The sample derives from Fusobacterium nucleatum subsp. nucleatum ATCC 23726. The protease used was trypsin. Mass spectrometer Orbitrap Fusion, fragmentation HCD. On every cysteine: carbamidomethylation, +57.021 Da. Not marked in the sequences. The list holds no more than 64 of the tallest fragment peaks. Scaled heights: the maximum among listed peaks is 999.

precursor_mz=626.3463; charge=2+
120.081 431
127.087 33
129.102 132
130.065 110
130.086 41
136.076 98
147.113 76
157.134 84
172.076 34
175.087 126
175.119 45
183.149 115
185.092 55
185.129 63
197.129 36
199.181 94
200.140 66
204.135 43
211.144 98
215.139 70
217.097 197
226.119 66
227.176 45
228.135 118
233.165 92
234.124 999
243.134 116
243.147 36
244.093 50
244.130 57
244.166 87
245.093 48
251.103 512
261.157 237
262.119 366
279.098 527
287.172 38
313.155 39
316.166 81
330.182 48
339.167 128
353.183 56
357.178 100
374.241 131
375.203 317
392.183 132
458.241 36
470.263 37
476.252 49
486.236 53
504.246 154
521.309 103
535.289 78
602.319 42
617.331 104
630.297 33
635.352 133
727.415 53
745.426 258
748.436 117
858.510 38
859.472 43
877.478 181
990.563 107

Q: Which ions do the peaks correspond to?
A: 147.113 is y1, 261.157 is y2, 374.241 is y3, 521.309 is y4, 635.352 is y5, 748.436 is y6, 877.478 is y7, 990.563 is y8, 262.119 is b2, 375.203 is b3, 504.246 is b4, 617.331 is b5, 129.102 is y1-H2O, 130.086 is y1-NH3, 243.147 is y2-H2O, 244.130 is y2-NH3, 859.472 is y7-H2O, 245.093 is b2-NH3, 486.236 is b4-H2O, 234.124 is a2, 476.252 is a4, 200.140 is internal IN-CO, 215.139 is internal IE-CO, 228.135 is internal IN, 243.134 is internal IE, 339.167 is internal EIN-H2O, 357.178 is internal EIN, 470.263 is internal IEIN, 120.081 is F immonium

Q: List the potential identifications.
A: NFIEINFLNK
Chance of being right: 90%

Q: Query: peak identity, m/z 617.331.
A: The ion b5 gives the peak at m/z 617.331; it corresponds to the first 5 residues (NFIEI), charge 1+.

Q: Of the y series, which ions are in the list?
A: y1, y2, y3, y4, y5, y6, y7 and y8.

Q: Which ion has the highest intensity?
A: That's a2 at m/z 234.124, in other words the first 2 residues (NF), charge 1+, minus CO.

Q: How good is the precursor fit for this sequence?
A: The error is +9.7 ppm relative to the theoretical m/z of 626.3402.